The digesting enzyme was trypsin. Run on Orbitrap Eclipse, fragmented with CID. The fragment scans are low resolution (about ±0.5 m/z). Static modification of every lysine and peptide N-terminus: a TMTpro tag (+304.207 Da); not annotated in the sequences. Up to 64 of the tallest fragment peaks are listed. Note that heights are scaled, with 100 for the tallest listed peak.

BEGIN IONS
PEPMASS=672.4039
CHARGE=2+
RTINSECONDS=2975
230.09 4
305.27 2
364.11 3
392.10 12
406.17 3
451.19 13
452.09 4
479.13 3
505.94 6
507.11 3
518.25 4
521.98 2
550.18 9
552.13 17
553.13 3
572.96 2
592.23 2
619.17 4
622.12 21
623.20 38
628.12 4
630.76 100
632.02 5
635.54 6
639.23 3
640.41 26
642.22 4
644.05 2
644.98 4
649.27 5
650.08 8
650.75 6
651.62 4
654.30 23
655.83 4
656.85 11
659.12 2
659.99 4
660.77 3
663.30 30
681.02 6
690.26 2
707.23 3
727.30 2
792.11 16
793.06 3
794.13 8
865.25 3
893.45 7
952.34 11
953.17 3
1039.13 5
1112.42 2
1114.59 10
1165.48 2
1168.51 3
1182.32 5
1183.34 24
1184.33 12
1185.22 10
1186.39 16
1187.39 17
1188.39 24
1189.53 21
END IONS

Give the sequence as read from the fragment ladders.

The precursor at m/z 672.4039 with charge 2+ has a neutral mass of 1342.793 Da.

y-ion series, C-terminus onward, starting at 19.018 (water plus a proton):
y2 552.13: +533.11 = possibly K(+304.21) + T (order not shown)
y4 794.13: +242.00 = possibly E + L/I, or N + Q (order not shown)
y6 952.34: +158.21 = possibly A + S, or G + T (order not shown)
What is left from the last y ion to MH+: 391.46 = S with the terminal +304.21

b series, N-terminal residue first, counted from a proton (1.007):
b1 392.10: +391.09 = S with the terminal +304.21
b2 479.13: +87.03 = S
b3 550.18: +71.05 = A
b5 792.11: +241.93 = possibly E + L/I, or N + Q (order not shown)
b6 893.45: +101.34 = T
Taking water and the last b ion from MH+ leaves 432.34 = K(+304.21)

These steps get as far as SSA{241.93}TK, leaving the gaps open.

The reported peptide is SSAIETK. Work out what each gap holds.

- IE: calculated 242.127, observed 241.93
Its calculated mass is 1342.795 Da, and the precursor gives 1342.793.

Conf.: very strong, 99%
Annotated peaks: {"a1": 364.11, "b1": 392.10, "y1 or a2": 451.19, "b2": 479.13, "b3": 550.18, "y2": 552.13, "y2 13C": 553.13, "b5": 792.11, "b5 13C": 793.06, "y4": 794.13, "b6": 893.45, "y6": 952.34, "y6 13C": 953.17}